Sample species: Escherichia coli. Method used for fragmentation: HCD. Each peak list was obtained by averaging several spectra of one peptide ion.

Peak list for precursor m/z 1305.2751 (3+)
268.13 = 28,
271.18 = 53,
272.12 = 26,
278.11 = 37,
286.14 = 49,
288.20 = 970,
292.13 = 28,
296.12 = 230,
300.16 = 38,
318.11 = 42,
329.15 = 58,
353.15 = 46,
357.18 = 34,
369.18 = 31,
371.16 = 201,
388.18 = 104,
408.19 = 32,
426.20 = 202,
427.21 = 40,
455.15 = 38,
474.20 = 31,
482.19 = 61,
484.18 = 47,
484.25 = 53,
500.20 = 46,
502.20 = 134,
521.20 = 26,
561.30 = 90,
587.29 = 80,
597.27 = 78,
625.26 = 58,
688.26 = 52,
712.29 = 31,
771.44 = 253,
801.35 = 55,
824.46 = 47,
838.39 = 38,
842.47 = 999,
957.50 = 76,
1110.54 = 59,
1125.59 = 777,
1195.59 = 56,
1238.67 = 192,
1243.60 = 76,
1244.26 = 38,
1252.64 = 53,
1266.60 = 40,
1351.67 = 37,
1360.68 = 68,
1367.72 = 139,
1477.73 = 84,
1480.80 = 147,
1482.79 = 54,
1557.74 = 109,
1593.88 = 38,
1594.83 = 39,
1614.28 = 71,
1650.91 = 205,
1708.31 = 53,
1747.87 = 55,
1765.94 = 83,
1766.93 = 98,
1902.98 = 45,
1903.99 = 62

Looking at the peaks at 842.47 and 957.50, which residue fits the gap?
Peak-to-peak difference 115.03; matches aspartate (D), residue mass 115.03.

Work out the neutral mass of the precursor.
The neutral mass is 3912.803 Da, from (m/z − 1.00728) × 3.

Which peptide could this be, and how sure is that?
{"GEPSEGMLC[Carbamidomethyl]SFSELGISDDHN[Deamidated]GIIELPADAPIGTDIR": "99%"}

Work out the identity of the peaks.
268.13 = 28 ?,
271.18 = 53 y2-NH3,
272.12 = 26 ?,
278.11 = 37 ?,
286.14 = 49 internal N[Deamidated]GI,
288.20 = 970 y2,
292.13 = 28 ?,
296.12 = 230 ?,
300.16 = 38 internal ELG,
318.11 = 42 internal EGM,
329.15 = 58 ?,
353.15 = 46 b4-H2O,
357.18 = 34 ?,
369.18 = 31 ?,
371.16 = 201 b4,
388.18 = 104 ?,
408.19 = 32 ?,
426.20 = 202 ?,
427.21 = 40 ?,
455.15 = 38 internal SDDH,
474.20 = 31 ?,
482.19 = 61 b5-H2O,
484.18 = 47 ?,
484.25 = 53 ?,
500.20 = 46 b5,
502.20 = 134 internal PSEGM,
521.20 = 26 ?,
561.30 = 90 y5,
587.29 = 80 ?,
597.27 = 78 ?,
625.26 = 58 ?,
688.26 = 52 b7,
712.29 = 31 ?,
771.44 = 253 y7,
801.35 = 55 b8,
824.46 = 47 y8-H2O,
838.39 = 38 ?,
842.47 = 999 y8,
957.50 = 76 y9,
1110.54 = 59 y21 2+,
1125.59 = 777 y11,
1195.59 = 56 y23 2+,
1238.67 = 192 y12,
1243.60 = 76 ?,
1244.26 = 38 ?,
1252.64 = 53 ?,
1266.60 = 40 ?,
1351.67 = 37 y26-NH3 2+,
1360.68 = 68 ?,
1367.72 = 139 y13,
1477.73 = 84 ?,
1480.80 = 147 y14,
1482.79 = 54 ?,
1557.74 = 109 ?,
1593.88 = 38 y15,
1594.83 = 39 ?,
1614.28 = 71 ?,
1650.91 = 205 y16,
1708.31 = 53 ?,
1747.87 = 55 ?,
1765.94 = 83 y17,
1766.93 = 98 y17 isotope,
1902.98 = 45 y18,
1903.99 = 62 y18 isotope

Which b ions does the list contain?
b4, b5, b7 and b8.

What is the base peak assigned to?
The signal at m/z 842.47 is annotated y8: the last 8 residues (APIGTDIR), charge 1+.

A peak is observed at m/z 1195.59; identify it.
m/z 1195.59 = y23 2+; the last 23 residues (GISDDHNGIIELPADAPIGTDIR), charge 2+.

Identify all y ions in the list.
y2, y5, y7, y8, y9, y11, y12, y13, y14, y15, y16, y17, y18, y21 and y23.